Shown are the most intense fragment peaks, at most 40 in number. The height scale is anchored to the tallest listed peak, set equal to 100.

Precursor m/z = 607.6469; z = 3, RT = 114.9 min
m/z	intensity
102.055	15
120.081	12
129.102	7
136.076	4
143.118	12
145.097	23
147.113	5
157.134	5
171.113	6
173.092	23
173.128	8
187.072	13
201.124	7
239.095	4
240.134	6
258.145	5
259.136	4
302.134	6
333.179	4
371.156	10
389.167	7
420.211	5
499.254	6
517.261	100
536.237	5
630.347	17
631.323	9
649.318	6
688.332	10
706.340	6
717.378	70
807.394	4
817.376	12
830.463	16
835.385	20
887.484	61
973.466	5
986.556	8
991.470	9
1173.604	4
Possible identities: {"TAESFLGEVGLSIPSGEK": 0.99}
Modified residues: none
Formula: C80H129N19O29
Calculated mass: 1819.9204 Da
Mass error: -0.8 ppm
Intensity explained: 94%
Neutral mass: 1819.919 Da
Order taken from the database: T1-A2, G16-E17
Ions assigned: 102.055 = imm. E; 120.081 = imm. F; 129.102 = y1-H2O; 143.118 = int LG-CO; 145.097 = a2; 147.113 = y1; 171.113 = int LG; 173.092 = b2; 173.128 = int LS-CO; 187.072 = int GE; 201.124 = int LS; 258.145 = y2-H2O; 259.136 = y5++; 302.134 = b3; 333.179 = y3; 371.156 = b4-H2O; 389.167 = b4; 420.211 = y4; 499.254 = y5-H2O; 517.261 = y5; 536.237 = b5; 630.347 = y6; 649.318 = b6; 688.332 = b7-H2O; 706.340 = b7; 717.378 = y7; 807.394 = a8; 817.376 = b8-H2O; 830.463 = y8; 835.385 = b8; 887.484 = y9; 973.466 = b10-H2O; 986.556 = y10; 991.470 = b10

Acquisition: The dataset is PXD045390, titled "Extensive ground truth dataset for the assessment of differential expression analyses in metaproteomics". Digest: trypsin. The spectra come from Orbitrap Exploris 480, and fragmentation was by HCD.